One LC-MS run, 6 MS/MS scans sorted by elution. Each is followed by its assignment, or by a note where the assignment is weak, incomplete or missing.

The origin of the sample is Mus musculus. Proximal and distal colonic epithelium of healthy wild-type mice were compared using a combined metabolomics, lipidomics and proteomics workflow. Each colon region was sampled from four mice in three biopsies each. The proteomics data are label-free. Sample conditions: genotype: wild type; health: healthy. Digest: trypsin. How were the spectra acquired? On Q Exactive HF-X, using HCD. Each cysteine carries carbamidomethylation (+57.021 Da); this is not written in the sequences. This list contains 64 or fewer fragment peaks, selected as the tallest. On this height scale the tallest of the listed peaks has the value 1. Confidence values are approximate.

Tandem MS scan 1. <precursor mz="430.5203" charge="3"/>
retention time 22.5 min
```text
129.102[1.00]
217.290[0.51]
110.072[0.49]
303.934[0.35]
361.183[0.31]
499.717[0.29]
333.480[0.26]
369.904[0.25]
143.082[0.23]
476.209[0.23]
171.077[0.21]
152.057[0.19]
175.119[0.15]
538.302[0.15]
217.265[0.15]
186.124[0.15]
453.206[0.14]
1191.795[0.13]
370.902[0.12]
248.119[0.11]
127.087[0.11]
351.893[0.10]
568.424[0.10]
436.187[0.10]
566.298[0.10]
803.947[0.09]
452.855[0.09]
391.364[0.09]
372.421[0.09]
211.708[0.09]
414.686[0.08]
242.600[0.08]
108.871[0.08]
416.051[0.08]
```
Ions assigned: -
ID: no confident match

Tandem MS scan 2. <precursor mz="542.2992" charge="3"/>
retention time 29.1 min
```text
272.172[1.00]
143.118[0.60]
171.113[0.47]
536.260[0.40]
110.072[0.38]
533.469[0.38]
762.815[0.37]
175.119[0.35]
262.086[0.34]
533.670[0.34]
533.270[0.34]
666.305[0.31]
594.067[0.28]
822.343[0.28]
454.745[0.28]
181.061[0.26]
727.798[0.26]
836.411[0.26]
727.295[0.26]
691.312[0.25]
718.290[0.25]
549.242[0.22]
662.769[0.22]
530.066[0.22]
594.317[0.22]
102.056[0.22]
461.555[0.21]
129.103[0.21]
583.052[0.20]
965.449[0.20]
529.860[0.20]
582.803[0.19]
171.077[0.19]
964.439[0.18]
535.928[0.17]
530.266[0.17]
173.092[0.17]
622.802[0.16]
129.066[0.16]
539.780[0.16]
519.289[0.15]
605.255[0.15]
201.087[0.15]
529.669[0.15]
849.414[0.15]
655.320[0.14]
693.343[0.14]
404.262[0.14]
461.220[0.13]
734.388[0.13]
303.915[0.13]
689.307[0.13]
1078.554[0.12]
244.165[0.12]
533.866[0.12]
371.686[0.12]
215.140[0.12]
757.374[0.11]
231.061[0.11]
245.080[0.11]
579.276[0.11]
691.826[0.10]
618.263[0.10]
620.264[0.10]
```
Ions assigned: -
ID: none found

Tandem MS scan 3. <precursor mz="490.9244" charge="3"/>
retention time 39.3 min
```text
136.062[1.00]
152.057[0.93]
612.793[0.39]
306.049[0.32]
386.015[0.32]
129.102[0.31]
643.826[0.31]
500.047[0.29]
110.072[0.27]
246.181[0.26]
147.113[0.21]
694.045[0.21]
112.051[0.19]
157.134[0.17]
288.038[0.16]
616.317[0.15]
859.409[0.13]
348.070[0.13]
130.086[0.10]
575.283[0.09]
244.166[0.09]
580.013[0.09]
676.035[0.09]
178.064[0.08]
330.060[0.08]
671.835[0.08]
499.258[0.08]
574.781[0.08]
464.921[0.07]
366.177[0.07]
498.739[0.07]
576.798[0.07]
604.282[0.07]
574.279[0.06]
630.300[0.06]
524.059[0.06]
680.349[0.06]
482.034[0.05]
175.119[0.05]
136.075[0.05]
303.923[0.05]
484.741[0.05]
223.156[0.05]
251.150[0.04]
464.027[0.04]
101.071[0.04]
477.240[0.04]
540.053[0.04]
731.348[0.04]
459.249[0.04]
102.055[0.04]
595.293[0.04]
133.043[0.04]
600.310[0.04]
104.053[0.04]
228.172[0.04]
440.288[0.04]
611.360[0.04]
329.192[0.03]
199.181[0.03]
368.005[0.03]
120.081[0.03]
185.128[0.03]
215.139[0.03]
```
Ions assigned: 147.113 -> y1, 246.181 -> y2, 611.360 -> y5, 499.258 -> b4, 630.300 -> b5, 731.348 -> b6, 366.177 -> b6^2, 859.409 -> b7, 498.739 -> b8^2, 612.793 -> b10^2, 129.102 -> y1-H2O, 130.086 -> y1-NH3, 228.172 -> y2-H2O, 477.240 -> y8-H2O^2, 604.282 -> b10-NH3^2, 101.071 -> Imm-Q, 102.055 -> Imm-E, 104.053 -> Imm-M, 110.072 -> Imm-H
ID: VRENMTQHLDVK with an M+1 precursor, probability 90%

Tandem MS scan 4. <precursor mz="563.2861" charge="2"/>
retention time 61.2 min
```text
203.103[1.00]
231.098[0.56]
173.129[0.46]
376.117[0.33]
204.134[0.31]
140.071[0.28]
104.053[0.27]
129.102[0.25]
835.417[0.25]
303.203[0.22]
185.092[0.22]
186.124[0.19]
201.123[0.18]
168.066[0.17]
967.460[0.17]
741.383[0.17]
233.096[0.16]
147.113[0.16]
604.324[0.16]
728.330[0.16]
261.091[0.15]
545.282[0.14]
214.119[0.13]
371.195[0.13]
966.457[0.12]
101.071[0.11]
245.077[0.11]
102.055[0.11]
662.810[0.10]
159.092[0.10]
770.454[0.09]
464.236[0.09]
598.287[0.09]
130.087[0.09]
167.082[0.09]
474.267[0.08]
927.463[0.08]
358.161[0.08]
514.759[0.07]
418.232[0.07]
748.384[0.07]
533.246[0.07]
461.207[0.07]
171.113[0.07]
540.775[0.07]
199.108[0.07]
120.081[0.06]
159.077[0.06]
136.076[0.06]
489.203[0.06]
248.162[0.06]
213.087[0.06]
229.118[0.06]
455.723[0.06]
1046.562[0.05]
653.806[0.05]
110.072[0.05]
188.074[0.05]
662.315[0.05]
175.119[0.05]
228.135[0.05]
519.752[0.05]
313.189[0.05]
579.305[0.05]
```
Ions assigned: 147.113 -> y1, 204.134 -> y2, 598.287 -> y6, 171.113 -> b2, 228.135 -> b3, 835.417 -> b9, 129.102 -> y1-H2O, 130.087 -> y1-NH3, 186.124 -> y2-H2O, 136.076 -> Imm-Y
ID: LGGRSGGYSSGK, probability 90%
Likely also present: TEMEDLMSSKDDVGK, 3+, precursor 562.25. Ions: 231.098 -> b2, 303.203 -> y3, 418.232 -> y4, 748.384 -> y7, 966.457 -> y9

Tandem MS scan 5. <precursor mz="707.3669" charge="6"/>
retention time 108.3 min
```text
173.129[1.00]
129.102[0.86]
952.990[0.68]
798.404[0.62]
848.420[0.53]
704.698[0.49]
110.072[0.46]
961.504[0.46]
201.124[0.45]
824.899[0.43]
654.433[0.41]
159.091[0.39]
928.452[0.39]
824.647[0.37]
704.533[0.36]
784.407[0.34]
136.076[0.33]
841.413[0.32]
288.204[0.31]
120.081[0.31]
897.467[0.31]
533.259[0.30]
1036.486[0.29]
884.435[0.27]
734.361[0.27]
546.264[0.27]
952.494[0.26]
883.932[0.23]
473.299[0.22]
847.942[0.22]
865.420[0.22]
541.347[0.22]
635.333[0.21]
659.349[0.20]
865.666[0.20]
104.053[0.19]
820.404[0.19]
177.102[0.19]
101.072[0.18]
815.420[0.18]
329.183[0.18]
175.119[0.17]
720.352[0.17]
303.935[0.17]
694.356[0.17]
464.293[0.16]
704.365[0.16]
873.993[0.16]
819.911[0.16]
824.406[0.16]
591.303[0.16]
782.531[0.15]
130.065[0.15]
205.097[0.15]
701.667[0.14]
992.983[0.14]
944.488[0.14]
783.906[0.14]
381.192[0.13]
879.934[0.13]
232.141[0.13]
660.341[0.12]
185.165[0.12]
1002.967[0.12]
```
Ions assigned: -
ID: unassigned

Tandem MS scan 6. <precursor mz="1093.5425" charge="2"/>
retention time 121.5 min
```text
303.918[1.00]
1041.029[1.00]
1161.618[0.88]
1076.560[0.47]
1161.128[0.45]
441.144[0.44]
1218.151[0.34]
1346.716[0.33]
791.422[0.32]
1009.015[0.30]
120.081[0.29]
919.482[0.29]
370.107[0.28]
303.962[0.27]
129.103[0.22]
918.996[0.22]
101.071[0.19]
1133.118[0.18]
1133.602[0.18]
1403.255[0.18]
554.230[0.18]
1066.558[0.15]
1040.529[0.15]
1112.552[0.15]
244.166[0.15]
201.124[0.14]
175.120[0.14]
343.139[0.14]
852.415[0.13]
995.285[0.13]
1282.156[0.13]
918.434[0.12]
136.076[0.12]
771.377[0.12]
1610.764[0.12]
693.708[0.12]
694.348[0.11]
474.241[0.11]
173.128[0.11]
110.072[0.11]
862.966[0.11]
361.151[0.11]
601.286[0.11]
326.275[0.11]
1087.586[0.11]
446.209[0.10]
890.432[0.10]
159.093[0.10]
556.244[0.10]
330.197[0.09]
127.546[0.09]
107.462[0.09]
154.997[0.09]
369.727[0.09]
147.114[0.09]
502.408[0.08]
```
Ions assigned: -
ID: unidentified